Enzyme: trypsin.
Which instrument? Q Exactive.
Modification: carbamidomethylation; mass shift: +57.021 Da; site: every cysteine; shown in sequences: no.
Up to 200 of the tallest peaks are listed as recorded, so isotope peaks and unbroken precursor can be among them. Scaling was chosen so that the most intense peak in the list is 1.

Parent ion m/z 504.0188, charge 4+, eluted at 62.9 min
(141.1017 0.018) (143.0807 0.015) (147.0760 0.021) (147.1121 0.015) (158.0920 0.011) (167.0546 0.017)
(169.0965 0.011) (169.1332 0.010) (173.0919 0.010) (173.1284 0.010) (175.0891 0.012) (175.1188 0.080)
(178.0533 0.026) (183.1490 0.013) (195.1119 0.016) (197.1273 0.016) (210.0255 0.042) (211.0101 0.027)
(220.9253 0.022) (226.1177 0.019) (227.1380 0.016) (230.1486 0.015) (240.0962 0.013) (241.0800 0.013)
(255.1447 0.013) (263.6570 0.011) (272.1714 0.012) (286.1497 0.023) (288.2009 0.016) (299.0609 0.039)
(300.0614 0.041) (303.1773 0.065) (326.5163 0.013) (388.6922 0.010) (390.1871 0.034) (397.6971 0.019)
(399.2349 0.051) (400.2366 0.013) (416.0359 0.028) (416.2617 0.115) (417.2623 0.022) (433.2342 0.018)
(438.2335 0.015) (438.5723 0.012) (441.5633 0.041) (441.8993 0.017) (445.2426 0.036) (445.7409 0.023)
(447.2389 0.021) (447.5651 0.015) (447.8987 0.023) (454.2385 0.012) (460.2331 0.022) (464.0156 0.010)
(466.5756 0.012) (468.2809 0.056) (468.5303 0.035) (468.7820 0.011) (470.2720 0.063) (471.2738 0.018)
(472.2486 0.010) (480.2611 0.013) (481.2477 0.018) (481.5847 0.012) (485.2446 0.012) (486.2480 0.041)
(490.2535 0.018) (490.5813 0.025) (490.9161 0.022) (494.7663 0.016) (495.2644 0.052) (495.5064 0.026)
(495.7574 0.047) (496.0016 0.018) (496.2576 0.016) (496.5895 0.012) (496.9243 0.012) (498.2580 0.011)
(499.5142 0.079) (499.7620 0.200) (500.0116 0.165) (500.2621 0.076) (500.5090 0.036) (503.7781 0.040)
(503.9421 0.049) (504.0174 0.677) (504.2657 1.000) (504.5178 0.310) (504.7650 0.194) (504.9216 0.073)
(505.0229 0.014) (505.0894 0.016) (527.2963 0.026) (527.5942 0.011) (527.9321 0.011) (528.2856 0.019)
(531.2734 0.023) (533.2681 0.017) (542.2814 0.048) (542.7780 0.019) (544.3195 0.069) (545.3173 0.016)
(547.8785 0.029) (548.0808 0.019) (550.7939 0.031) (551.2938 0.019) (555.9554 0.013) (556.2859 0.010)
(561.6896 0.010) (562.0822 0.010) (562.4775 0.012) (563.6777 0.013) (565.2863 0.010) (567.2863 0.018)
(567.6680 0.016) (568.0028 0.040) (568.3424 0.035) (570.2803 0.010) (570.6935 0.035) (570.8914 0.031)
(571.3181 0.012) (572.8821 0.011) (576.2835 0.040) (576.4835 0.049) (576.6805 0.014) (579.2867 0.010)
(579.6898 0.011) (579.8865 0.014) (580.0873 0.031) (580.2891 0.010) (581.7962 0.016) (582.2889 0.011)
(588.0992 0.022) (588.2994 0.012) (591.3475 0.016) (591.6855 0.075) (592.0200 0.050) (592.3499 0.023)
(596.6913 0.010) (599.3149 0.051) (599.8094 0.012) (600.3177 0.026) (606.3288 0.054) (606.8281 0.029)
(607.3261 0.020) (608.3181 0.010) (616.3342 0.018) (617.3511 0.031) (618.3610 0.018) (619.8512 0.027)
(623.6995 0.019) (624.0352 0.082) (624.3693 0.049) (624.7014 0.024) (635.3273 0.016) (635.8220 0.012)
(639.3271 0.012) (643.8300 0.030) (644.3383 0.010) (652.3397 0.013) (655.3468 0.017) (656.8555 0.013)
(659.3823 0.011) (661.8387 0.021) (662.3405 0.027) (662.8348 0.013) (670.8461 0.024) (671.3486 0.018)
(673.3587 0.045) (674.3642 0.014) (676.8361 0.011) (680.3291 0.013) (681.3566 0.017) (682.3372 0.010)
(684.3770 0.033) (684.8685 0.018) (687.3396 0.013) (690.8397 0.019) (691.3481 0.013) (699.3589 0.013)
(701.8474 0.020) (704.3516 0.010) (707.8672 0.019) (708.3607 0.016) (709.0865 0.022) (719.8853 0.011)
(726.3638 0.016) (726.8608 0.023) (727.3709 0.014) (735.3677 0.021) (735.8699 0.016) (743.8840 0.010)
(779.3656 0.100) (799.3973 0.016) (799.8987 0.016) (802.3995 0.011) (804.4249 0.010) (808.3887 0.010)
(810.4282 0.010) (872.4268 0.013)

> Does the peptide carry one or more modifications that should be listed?
Negative.

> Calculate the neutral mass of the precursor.
Mass (neutral) 2012.046 Da, computed as (m/z − 1.00728) × 4.

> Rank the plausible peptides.
#1 RLEAEQAREKEEQLQR - 0.99

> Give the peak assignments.
- y1-17, 158.0920
- y1, 175.1188
- y2-17, 286.1497
- y2, 303.1773
- b3, 399.2349
- b3 M+1, 400.2366
- y3, 416.2617
- y3 M+1, 417.2623
- b11^3+, 447.5651
- b11^3+ M+1, 447.8987
- b4, 470.2720
- b4 M+1, 471.2738
- y11^3+, 472.2486
- internal EQAR, 485.2446
- b12^3+, 490.5813
- b12^3+ M+1, 490.9161
- parent-18^4+, 499.5142
- parent-17^4+, 499.7620
- parent-17^4+ M+1, 500.0116
- parent-17^4+ M+2, 500.2621
- parent-17^4+ M+3, 500.5090
- parent^4+, 504.0174
- parent^4+ M+1, 504.2657
- parent^4+ M+2, 504.5178
- parent^4+ M+3, 504.7650
- y4-17, 527.2963
- b13^3+, 533.2681
- b9^2+, 542.2814
- b9^2+ M+1, 542.7780
- y4, 544.3195
- a5, 571.3181
- b5-17, 582.2889
- b5, 599.3149
- b5 M+1, 600.3177
- b10^2+, 606.3288
- b10^2+ M+1, 606.8281
- b10^2+ M+2, 607.3261
- y9^2+, 608.3181
- y10-17^2+, 635.3273
- y5-18, 655.3468
- b11-18^2+, 661.8387
- b11-17^2+, 662.3405
- b11^2+, 670.8461
- b11^2+ M+1, 671.3486
- y5, 673.3587
- y5 M+1, 674.3642
- y11-17^2+, 699.3589
- y11^2+, 707.8672
- b12-18^2+, 726.3638
- b12-17^2+, 726.8608
- b12^2+, 735.3677
- b12^2+ M+1, 735.8699
- b13^2+, 799.3973
- b13^2+ M+1, 799.8987
- y6, 802.3995
- y14^2+, 872.4268